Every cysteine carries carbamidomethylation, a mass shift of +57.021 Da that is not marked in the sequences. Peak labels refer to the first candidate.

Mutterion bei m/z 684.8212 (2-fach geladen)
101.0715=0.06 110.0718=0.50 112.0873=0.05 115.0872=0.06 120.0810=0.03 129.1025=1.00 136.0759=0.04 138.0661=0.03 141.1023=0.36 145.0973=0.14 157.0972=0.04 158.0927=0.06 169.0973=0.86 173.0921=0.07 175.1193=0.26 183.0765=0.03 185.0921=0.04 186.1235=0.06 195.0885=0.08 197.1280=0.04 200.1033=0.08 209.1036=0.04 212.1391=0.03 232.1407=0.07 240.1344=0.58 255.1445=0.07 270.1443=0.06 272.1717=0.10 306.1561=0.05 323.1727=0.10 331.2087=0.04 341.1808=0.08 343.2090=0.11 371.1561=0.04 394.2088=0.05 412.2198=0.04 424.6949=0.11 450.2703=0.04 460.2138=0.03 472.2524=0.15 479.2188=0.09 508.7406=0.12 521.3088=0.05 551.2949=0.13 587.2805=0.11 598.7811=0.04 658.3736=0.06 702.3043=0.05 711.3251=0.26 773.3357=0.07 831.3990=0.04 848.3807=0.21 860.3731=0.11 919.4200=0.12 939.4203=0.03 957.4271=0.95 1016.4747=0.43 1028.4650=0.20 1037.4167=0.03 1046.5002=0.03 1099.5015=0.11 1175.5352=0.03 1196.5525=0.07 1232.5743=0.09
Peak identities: 175.1193 y1 +R; 272.1717 y2 +P; 343.2090 y3 +A; 472.2524 y4 +E; 587.2805 y5 +D; 702.3043 y6 +D; 773.3357 y7 +A; 860.3731 y8 +S; 957.4271 y9 +P; 479.2188 y9(2+); 1028.4650 y10 +A; 1099.5015 y11 +A; 1196.5525 y12 +P; 598.7811 y12(2+); 173.0921 b2 +TA; 270.1443 b3 +P; 341.1808 b4 +A; 412.2198 b5 +A; 158.0927 y1-NH3; 255.1445 y2-NH3; 939.4203 y9-H2O; 323.1727 b4-H2O; 394.2088 b5-H2O; 145.0973 a2; 240.1344 int. APA; 371.1561 int. PSAD; 112.0873 imm R-NH3
Assignment: TAPAAPSADDEAPR (confidence 0.99)
Calculated monoisotopic mass: 1367.6317 Da
Precursor error: -2.8 ppm
Explained intensity: 42%
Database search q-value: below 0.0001
Protein: THUMP domain-containing protein (BB3691, A0A0H3M148)
Observed mass: 1367.628 Da
Order taken from the database: T1-A2

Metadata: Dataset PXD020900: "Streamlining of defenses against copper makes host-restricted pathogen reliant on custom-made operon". The analysed material came from Bordetella bronchiseptica. Sample details: material: cells; medium: Stainer-Scholte medium. Enzymatic digestion was performed using trypsin. Note that the instrument was Q Exactive.